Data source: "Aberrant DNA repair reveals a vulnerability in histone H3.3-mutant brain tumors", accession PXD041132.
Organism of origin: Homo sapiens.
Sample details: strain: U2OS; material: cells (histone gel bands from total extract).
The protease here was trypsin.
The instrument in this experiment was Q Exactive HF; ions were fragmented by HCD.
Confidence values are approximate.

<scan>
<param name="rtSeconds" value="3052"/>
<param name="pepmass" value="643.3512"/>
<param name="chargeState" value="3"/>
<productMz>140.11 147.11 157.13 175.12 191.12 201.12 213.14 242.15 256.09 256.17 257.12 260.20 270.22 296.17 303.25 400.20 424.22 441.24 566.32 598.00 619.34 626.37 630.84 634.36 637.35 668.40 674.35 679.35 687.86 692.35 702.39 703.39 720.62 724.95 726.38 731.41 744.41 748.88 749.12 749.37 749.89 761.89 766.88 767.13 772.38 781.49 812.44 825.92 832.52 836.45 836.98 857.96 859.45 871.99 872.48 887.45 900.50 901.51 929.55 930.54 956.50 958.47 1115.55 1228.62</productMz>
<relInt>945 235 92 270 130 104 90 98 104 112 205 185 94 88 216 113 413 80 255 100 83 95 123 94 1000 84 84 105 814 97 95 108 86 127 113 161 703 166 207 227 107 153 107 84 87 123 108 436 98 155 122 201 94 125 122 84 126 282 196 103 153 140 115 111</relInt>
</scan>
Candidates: {"QGAK(+56.03)INEIRQMSGAQIK": "very likely, 90%"}
PTMs: propionylation on K4
Molecular formula: C81H142N26O26S
Explained intensity: 46%
Bonds covered: 9 of 16
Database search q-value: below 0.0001
Taxon: Homo sapiens
Measured neutral mass: 1927.032 Da
Stretches of unproven order: I8-Q15
Interpreted peaks: 147.11 [y1]; 260.20 [y2]; 566.32 [y10++]; 630.84 [y11++]; 687.86 [y12++]; 744.41 [y13++]; 836.45 [y14++]; 871.99 [y15++]; 900.50 [y16++]; 257.12 [b3]; 441.24 [b4]; 679.35 [y12-NH3++]; 424.22 [b4-NH3]; 726.38 [b13-H2O++]; 761.89 [b14-H2O++]; 825.92 [b15-H2O++]; 637.35 [parent-H2O+++]; 242.15 [internal QI]; 256.17 [internal AK(+56.03)]